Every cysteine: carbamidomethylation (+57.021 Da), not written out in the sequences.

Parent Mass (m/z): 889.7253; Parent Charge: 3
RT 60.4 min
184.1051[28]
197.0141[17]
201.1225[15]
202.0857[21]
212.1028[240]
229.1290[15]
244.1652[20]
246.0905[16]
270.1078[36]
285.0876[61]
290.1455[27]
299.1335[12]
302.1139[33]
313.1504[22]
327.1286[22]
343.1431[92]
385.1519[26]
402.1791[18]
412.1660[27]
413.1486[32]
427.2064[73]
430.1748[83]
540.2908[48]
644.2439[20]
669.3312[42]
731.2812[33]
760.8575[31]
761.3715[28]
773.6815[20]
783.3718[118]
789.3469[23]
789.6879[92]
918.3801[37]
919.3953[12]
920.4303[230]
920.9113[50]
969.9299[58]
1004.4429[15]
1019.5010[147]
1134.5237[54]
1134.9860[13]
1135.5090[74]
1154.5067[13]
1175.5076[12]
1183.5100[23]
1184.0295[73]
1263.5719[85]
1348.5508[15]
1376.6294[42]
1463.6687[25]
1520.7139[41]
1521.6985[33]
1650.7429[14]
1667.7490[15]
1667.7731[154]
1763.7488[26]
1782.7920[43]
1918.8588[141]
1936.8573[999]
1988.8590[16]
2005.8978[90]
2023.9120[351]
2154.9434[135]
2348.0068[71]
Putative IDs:
1. WDPNMSPGDFGSLEDVHNEIHDR - 0.99
Modifications: none | Molecular formula: C114H163N33O40S | Matched intensity: 80% | Backbone bonds with an ion: 19 of 22 | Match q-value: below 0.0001 | Taxon: Sordaria macrospora | Neutral mass: 2666.154 Da
Interpreted peaks: 201.1225 = int. SL | 212.1028 = int. PN | 246.0905 = int. NM | 270.1078 = int. PGD | 290.1455 = y2 | 302.1139 = b2 | 327.1286 = int. DPN | 343.1431 = int. PNM | 427.2064 = y3 | 430.1748 = int. PNMS | 540.2908 = y4 | 644.2439 = b5 | 669.3312 = y5 | 731.2812 = b6 | 760.8575 = y13^2+ | 783.3718 = y6 | 789.3469 = y21^3+ | 920.4303 = y7 | 1019.5010 = y8 | 1134.5237 = y9 | 1134.9860 = y20^2+ | 1183.5100 = y21^2+ | 1263.5719 = y10 | 1376.6294 = y11 | 1463.6687 = y12 | 1520.7139 = y13 | 1650.7429 = y14-NH3 | 1667.7731 = y14 | 1782.7920 = y15 | 1918.8588 = y17-H2O | 1936.8573 = y17 | 2005.8978 = y18-H2O | 2023.9120 = y18 | 2154.9434 = y19 | 2348.0068 = y21-H2O

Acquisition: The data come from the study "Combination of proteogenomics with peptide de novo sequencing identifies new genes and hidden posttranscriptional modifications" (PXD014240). This sample is of Sordaria macrospora origin. Proteolysis was carried out with trypsin.